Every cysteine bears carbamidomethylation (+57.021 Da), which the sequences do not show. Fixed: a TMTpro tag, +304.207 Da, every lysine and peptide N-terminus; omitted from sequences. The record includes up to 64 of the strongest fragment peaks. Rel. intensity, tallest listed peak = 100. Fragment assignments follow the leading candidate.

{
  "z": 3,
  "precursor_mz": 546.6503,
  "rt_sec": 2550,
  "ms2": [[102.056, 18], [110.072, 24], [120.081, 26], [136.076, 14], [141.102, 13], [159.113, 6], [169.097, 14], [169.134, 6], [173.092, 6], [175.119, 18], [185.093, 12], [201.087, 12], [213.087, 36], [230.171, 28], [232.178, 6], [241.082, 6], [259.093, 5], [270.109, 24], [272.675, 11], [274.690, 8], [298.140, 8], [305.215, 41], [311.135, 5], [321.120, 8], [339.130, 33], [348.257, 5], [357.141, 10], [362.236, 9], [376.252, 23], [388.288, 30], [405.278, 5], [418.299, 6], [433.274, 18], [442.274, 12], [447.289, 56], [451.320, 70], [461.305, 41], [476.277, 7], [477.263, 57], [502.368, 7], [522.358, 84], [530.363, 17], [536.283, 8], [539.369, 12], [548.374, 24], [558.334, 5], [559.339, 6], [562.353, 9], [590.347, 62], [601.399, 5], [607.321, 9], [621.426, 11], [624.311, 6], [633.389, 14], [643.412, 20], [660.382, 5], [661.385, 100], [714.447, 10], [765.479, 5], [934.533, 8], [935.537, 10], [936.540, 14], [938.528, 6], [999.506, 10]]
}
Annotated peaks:
270.109: PDG internal
305.215: whole tag
357.141: PDGS internal
362.236: b_1
451.320: y_1
477.263: b_2
522.358: y_2
562.353: a_3
590.347: b_3
621.426: y_3
633.389: a_4
661.385: b_4
765.479: y_5
999.506: b_8-H2O
Sequence: GDLAPDGSVAK (99%)
Modifications: only the fixed ones; Elemental formula: C59[13C]14H122N14[15N]4O23; Monoisotopic mass: 1636.9281 Da; Precursor error: +0.6 ppm; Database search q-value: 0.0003; Residues the ladder does not order: P5-D6, G7-S8

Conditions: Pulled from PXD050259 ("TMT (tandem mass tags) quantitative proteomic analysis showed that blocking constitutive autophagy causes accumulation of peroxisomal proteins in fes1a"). The sample analysed here came from Arabidopsis thaliana. Experimental condition: material: seedlings; medium: MS solid medium. The proteins had been digested by trypsin. Mass spectrometer Q Exactive HF, fragmentation HCD.